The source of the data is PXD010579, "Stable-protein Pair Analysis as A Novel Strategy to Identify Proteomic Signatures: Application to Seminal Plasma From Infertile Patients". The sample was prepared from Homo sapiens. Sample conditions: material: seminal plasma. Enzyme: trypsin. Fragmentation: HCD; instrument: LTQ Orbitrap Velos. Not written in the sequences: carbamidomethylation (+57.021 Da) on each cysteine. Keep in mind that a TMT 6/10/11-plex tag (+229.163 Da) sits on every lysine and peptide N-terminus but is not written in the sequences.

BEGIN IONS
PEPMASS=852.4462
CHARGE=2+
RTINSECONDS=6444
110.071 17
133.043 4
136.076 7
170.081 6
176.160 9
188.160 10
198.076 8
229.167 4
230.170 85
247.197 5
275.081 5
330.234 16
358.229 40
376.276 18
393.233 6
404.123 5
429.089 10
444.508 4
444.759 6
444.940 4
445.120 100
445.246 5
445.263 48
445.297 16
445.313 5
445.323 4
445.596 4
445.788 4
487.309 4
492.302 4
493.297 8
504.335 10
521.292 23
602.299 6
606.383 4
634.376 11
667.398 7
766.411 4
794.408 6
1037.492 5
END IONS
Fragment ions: 133.043 -> imm C(cam), 136.076 -> imm Y, 230.170 -> whole tag, 330.234 -> a1+, 358.229 -> b1+, 376.276 -> y1+, 404.123 -> int. CNE, 487.309 -> y2-NH3+, 493.297 -> a2+, 504.335 -> y2+, 521.292 -> b2+, 606.383 -> a3+, 634.376 -> b3+, 667.398 -> y3+, 766.411 -> a4+, 794.408 -> b4+, 1037.492 -> b6+
Interpretation: QYLCNEYQK (0.99)
Modifications: only the fixed ones | Theoretical neutral mass: 1702.8754 Da | Intensity explained: 47% | Cleavages seen: 7 of 8 | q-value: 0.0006 | Neutral mass: 1702.878 Da | Termini: one end was not made by the enzyme